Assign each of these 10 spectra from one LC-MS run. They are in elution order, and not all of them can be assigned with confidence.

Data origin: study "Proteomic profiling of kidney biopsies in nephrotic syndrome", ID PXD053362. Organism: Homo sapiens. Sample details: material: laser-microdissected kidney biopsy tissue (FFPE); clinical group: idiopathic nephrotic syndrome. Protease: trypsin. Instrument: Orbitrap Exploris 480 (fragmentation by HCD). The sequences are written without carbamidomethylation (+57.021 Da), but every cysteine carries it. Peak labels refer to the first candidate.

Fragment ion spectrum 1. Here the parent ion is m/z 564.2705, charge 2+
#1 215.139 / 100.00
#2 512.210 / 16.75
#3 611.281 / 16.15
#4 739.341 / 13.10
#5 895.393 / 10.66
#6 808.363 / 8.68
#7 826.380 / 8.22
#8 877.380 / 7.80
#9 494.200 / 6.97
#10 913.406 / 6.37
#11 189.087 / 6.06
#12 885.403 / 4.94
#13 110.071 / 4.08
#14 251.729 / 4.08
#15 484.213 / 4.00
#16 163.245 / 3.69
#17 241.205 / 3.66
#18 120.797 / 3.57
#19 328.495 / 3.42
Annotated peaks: [(215.139, "y2 +PV"), (512.210, "b5"), (611.281, "b6 +V"), (739.341, "b7 +Q"), (826.380, "b8 +S"), (913.406, "b9 +S"), (494.200, "b5-H2O"), (808.363, "b8-H2O"), (895.393, "b9-H2O"), (189.087, "a2"), (110.071, "imm. H")]
Best hit: DTASHVQSSPV
ID confidence: confident, 99%
Other possibilities: -
Theoretical neutral mass: 1126.5255 Da | Intensity explained: 85% | Organism: Homo sapiens | Measured neutral mass: 1126.526 Da

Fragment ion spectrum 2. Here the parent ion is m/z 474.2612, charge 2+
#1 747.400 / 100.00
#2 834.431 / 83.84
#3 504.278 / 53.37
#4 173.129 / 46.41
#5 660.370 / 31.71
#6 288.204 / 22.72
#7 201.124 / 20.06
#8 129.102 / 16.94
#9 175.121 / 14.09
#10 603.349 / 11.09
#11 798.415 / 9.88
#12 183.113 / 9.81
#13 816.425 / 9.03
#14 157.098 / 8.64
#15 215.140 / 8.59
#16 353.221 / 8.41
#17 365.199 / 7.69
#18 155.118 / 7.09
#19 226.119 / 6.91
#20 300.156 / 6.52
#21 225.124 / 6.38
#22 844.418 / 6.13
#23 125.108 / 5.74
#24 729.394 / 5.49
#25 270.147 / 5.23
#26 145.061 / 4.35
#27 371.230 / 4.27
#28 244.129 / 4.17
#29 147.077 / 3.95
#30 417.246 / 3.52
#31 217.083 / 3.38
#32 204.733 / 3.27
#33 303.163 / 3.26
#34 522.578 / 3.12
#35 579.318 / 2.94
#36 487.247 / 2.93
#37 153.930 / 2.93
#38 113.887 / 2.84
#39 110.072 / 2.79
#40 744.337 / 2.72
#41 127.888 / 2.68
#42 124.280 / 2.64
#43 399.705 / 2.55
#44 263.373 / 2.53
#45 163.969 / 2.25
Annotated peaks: [(175.121, "y1 +R"), (288.204, "y2 +I"), (417.246, "y3 +E"), (504.278, "y4 +S"), (603.349, "y5 +V"), (660.370, "y6 +G"), (747.400, "y7 +S"), (834.431, "y8 +S"), (201.124, "b2 +LS"), (487.247, "y4-NH3"), (244.129, "y4-NH3^2"), (729.394, "y7-H2O"), (365.199, "y7-H2O^2"), (816.425, "y8-H2O"), (183.113, "b2-H2O"), (270.147, "b3-H2O"), (173.129, "a2"), (129.102, "internal-GV-CO"), (145.061, "internal-SG"), (157.098, "internal-GV"), (217.083, "internal-SE")]
Best hit: LSSGVSEIR
ID confidence: confident, 99%
Other possibilities: -
Theoretical neutral mass: 946.5084 Da | Intensity explained: 81% | Organism: Homo sapiens | Measured neutral mass: 946.508 Da

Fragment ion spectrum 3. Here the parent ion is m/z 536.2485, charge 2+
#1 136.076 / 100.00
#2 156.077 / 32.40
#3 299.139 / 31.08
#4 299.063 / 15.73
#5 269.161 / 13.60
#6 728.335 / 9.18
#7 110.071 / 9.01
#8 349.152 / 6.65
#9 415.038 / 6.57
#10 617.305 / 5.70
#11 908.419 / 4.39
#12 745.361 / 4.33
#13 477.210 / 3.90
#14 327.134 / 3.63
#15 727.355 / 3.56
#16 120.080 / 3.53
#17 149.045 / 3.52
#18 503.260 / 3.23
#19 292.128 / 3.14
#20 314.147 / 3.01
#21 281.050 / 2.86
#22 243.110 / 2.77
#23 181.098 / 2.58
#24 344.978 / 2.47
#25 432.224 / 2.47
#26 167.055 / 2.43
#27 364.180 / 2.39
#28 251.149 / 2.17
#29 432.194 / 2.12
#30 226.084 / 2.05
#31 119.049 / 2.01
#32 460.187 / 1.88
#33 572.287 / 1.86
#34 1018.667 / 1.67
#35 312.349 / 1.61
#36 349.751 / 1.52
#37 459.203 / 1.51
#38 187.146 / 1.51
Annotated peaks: [(156.077, "y1 +H"), (269.161, "y2 +L"), (432.224, "y3 +Y"), (503.260, "y4 +A"), (617.305, "y5 +N"), (745.361, "y6 +Q"), (908.419, "y7 +Y"), (327.134, "b2 +YY"), (251.149, "y2-H2O"), (728.335, "y6-NH3"), (299.139, "a2"), (243.110, "internal-QN"), (292.128, "internal-YQ"), (314.147, "internal-QNA"), (349.152, "internal-NAY"), (477.210, "internal-YQNA"), (110.071, "imm. H"), (136.076, "imm. Y")]
Best hit: YYQNAYLH
ID confidence: confident, 99%
Other possibilities: -
Theoretical neutral mass: 1070.4821 Da | Intensity explained: 79% | Organism: Homo sapiens | Measured neutral mass: 1070.482 Da

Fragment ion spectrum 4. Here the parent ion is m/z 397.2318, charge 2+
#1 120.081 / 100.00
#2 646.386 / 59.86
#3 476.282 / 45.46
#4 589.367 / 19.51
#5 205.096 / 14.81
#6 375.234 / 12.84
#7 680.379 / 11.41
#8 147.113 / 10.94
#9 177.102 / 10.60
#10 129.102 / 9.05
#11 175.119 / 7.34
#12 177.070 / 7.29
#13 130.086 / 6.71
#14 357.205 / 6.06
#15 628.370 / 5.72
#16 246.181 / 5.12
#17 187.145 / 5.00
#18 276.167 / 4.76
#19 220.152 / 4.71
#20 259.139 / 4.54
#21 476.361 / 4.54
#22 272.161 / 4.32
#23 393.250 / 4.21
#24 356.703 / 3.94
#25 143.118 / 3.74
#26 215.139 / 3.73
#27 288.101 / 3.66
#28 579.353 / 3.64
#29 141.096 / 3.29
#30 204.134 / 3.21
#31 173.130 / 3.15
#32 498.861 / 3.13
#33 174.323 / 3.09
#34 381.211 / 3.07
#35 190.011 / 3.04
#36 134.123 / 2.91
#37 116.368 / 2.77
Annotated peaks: [(175.119, "y1 +R"), (276.167, "y2 +T"), (375.234, "y3 +V"), (476.282, "y4 +T"), (589.367, "y5 +L"), (646.386, "y6 +G"), (205.096, "b2 +FG"), (259.139, "y2-NH3"), (628.370, "y6-H2O"), (177.102, "a2"), (187.145, "internal-LT-CO"), (215.139, "internal-LT"), (272.161, "internal-GLT"), (120.081, "imm. F")]
Best hit: FGLTVTR
ID confidence: confident, 99%
Other possibilities: -
Theoretical neutral mass: 792.4494 Da | Intensity explained: 73% | Organism: Homo sapiens | Measured neutral mass: 792.449 Da

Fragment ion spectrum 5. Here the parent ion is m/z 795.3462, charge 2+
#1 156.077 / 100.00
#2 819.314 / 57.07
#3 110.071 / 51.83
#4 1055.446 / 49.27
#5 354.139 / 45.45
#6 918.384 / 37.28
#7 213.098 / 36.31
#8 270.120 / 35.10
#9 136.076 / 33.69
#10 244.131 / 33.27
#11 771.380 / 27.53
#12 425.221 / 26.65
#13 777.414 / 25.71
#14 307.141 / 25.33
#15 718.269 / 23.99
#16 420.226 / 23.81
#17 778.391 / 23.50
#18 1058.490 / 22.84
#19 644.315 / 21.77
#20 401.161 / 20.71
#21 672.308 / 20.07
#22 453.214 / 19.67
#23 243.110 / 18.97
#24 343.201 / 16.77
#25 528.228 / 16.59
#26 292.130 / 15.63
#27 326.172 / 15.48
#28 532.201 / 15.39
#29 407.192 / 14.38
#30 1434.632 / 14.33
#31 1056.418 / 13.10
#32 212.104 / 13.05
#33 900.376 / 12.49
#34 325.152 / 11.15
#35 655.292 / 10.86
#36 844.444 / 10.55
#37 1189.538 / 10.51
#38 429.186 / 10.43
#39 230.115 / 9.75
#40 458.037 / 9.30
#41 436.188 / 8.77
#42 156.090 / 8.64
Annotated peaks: [(156.077, "y1 +H"), (213.098, "y2 +G"), (270.120, "y3 +G"), (401.161, "y4 +M"), (532.201, "y5 +M"), (718.269, "y7 +GE"), (819.314, "y8 +T"), (918.384, "y9 +V"), (1055.446, "y10 +H"), (528.228, "y10^2"), (244.131, "b3 +SGV"), (407.192, "b4 +Y"), (672.308, "b6 +QH"), (771.380, "b7 +V"), (1058.490, "b10 +TGE"), (1189.538, "b11 +M"), (1434.632, "b14 +MGG"), (900.376, "y9-H2O"), (655.292, "b6-NH3"), (644.315, "a6"), (292.130, "internal-YQ"), (429.186, "internal-YQH"), (110.071, "imm. H"), (136.076, "imm. Y")]
Best hit: SGVYQHVTGEMMGGH
ID confidence: confident, 99%
Other possibilities: -
Theoretical neutral mass: 1588.6762 Da | Intensity explained: 68% | Organism: Homo sapiens | Measured neutral mass: 1588.678 Da

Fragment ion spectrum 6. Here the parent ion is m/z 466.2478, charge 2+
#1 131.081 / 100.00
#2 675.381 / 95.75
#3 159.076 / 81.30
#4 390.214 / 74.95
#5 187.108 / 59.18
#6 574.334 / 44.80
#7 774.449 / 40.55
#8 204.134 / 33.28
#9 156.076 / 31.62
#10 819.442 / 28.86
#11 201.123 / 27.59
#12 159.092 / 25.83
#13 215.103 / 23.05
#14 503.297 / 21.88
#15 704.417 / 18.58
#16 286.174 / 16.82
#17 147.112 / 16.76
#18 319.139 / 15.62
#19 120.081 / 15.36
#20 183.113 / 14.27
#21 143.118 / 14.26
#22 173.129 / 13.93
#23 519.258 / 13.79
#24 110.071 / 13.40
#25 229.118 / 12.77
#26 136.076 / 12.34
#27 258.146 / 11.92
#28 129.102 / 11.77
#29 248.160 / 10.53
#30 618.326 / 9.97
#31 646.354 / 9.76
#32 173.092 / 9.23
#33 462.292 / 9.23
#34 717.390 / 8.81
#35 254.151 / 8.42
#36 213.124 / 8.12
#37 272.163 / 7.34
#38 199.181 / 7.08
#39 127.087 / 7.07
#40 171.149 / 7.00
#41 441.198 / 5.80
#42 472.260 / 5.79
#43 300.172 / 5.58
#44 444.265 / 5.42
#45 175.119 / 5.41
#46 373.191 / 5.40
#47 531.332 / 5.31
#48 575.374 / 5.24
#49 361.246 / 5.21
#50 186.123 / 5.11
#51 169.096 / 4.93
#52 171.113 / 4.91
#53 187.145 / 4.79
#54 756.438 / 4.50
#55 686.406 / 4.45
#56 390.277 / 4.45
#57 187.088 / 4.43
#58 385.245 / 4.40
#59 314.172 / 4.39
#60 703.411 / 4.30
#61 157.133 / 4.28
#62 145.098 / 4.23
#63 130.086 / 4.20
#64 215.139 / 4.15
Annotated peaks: [(156.076, "y1 +H"), (319.139, "y2 +Y"), (519.258, "y4 +SL"), (618.326, "y5 +V"), (717.390, "y6 +V"), (215.103, "b2 +DV"), (314.172, "b3 +V"), (187.108, "a2"), (286.174, "a3"), (110.071, "imm. H"), (136.076, "imm. Y")]
Best hit: DVVVSLYH
ID confidence: likely, 65%
Other possibilities: -
Measured neutral mass: 930.481 Da

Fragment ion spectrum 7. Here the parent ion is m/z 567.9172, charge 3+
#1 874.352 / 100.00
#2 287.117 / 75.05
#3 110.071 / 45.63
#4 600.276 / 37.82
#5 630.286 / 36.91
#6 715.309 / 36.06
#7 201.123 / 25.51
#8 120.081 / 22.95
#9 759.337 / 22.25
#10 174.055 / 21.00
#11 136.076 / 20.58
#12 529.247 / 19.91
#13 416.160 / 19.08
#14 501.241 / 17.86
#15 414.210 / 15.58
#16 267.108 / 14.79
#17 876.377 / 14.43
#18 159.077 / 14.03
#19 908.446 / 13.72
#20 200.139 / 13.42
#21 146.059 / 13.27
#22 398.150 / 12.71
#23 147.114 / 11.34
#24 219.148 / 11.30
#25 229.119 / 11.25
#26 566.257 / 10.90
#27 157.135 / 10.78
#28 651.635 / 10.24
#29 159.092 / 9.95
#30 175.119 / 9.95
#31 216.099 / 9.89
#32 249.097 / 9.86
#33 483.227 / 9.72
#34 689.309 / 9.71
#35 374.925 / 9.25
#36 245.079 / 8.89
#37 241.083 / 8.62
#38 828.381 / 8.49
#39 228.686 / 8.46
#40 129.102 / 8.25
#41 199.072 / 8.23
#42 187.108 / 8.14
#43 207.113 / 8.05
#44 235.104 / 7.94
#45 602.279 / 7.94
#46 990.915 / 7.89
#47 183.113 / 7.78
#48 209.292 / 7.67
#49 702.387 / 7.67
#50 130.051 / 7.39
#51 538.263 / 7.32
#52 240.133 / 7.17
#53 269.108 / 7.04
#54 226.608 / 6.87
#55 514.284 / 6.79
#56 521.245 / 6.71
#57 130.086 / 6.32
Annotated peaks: [(287.117, "y2 +HM"), (416.160, "y3 +E"), (529.247, "y4 +L"), (600.276, "y5 +A"), (715.309, "y6 +D"), (414.210, "b4"), (501.241, "b5 +S"), (630.286, "b6 +E"), (874.352, "b8 +ED"), (269.108, "y2-H2O"), (398.150, "y3-H2O"), (483.227, "b5-H2O"), (201.123, "internal-DL-CO"), (229.119, "internal-DL"), (245.079, "internal-ED"), (249.097, "internal-EH-H2O"), (267.108, "internal-EH"), (110.071, "imm. H")]
Best hit: AREGSEEDLDALEHM
ID confidence: confident, 99%
Other possibilities: -
Theoretical neutral mass: 1700.7312 Da | Intensity explained: 55% | Organism: Homo sapiens | Measured neutral mass: 1700.730 Da

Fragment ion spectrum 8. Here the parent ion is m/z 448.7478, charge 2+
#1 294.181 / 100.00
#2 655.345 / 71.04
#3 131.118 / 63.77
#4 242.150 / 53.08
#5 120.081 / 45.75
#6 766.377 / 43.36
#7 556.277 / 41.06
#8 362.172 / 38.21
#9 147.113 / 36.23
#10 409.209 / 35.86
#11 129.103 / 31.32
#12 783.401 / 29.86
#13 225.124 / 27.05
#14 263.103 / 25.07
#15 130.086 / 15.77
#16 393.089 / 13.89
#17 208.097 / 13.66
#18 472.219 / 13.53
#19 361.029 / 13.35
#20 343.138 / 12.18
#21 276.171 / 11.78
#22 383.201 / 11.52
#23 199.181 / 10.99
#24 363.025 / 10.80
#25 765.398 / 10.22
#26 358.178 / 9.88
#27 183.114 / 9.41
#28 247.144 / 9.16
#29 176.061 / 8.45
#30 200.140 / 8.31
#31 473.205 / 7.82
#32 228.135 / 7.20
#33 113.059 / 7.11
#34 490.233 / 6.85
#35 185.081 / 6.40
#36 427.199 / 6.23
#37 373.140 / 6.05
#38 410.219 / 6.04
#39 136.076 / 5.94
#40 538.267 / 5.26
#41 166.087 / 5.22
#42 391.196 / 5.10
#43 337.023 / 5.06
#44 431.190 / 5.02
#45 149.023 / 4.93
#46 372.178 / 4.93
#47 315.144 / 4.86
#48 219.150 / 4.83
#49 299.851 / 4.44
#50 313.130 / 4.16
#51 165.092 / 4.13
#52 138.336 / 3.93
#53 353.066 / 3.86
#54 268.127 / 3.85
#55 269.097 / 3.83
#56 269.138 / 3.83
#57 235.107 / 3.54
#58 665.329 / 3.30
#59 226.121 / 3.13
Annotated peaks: [(147.113, "y1 +K"), (294.181, "y2 +F"), (409.209, "y3 +D"), (556.277, "y4 +F"), (655.345, "y5 +V"), (783.401, "y6 +Q"), (242.150, "b2 +IQ"), (129.103, "y1-H2O"), (130.086, "y1-NH3"), (276.171, "y2-H2O"), (391.196, "y3-H2O"), (538.267, "y4-H2O"), (765.398, "y6-H2O"), (766.377, "y6-NH3"), (383.201, "y6-H2O^2"), (225.124, "b2-NH3"), (200.140, "internal-QV-CO"), (219.150, "internal-VF-CO"), (228.135, "internal-QV"), (235.107, "internal-FD-CO"), (247.144, "internal-VF"), (263.103, "internal-FD"), (362.172, "internal-VFD"), (490.233, "internal-QVFD"), (120.081, "imm. F")]
Best hit: IQVFDFK
ID confidence: confident, 99%
Other possibilities: -
Theoretical neutral mass: 895.4804 Da | Intensity explained: 70% | Measured neutral mass: 895.481 Da

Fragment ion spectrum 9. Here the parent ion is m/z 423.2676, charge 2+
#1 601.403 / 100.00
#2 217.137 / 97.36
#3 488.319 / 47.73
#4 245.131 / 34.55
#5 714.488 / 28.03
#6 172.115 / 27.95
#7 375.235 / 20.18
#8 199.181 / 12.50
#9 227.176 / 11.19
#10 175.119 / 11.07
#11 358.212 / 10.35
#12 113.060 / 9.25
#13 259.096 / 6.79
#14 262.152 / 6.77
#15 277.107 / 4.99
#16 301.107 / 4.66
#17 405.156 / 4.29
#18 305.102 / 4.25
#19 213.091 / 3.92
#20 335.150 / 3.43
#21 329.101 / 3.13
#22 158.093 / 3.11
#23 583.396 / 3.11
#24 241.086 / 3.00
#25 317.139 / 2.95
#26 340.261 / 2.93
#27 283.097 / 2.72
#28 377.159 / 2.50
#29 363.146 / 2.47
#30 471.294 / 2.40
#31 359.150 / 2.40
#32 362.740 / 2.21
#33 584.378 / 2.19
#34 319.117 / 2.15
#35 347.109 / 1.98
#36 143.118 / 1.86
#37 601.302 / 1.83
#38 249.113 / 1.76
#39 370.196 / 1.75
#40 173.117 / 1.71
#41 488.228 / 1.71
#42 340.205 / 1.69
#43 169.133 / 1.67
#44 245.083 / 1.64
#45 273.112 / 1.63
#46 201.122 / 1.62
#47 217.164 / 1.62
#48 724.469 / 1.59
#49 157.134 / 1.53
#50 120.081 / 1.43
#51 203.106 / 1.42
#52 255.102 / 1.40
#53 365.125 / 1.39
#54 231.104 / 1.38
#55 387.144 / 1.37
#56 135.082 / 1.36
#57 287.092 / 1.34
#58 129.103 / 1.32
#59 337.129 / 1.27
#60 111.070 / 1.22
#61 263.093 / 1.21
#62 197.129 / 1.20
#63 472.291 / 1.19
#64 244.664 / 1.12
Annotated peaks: [(175.119, "y1 +R"), (262.152, "y2 +S"), (375.235, "y3 +L"), (488.319, "y4 +L"), (244.664, "y4^2"), (601.403, "y5 +L"), (714.488, "y6 +L"), (245.131, "b2 +ML"), (358.212, "b3 +L"), (471.294, "b4 +L"), (584.378, "b5 +L"), (158.093, "y1-NH3"), (583.396, "y5-H2O"), (340.205, "b3-H2O"), (217.137, "a2"), (199.181, "internal-LL-CO"), (201.122, "internal-LS"), (227.176, "internal-LL"), (340.261, "internal-LLL")]
Best hit: MLLLLSR
ID confidence: confident, 99%
Other possibilities: -
Theoretical neutral mass: 844.5204 Da | Intensity explained: 75% | Organism: Homo sapiens | Measured neutral mass: 844.521 Da

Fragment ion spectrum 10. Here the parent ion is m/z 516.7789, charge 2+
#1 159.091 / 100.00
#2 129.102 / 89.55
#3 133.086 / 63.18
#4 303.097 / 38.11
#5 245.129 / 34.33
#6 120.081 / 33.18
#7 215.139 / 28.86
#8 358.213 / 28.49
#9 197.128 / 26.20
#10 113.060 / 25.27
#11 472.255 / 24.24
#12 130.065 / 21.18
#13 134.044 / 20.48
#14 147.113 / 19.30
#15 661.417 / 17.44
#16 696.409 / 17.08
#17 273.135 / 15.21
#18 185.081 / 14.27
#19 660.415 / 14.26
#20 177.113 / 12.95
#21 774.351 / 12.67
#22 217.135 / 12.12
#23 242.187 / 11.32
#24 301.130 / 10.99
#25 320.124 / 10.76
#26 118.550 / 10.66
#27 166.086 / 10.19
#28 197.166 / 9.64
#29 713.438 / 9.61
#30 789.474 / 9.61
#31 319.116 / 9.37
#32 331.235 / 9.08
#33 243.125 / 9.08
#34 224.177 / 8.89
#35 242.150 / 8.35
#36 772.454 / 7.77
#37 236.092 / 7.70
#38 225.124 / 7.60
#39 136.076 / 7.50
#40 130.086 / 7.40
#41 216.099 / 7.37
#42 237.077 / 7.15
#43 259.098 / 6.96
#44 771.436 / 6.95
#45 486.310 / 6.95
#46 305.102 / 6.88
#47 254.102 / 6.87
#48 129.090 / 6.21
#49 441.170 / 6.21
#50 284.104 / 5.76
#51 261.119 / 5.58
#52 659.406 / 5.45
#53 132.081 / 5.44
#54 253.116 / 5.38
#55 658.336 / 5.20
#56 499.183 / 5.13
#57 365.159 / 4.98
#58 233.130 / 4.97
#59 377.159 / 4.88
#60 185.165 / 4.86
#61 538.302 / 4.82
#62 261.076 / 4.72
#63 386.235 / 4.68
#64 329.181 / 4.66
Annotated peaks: [(134.044, "y1 +D"), (320.124, "y2 +W"), (242.187, "b2 +KL"), (486.310, "b4 +PF"), (713.438, "b6 +LN"), (774.351, "y6-NH3"), (224.177, "b2-H2O"), (696.409, "b6-NH3"), (358.213, "internal-LPF"), (472.255, "internal-PFLN"), (658.336, "internal-PFLNW"), (120.081, "imm. F"), (159.091, "imm. W")]
Best hit: KLPFLNWD
ID confidence: likely, 65%
Other possibilities: -
Measured neutral mass: 1031.543 Da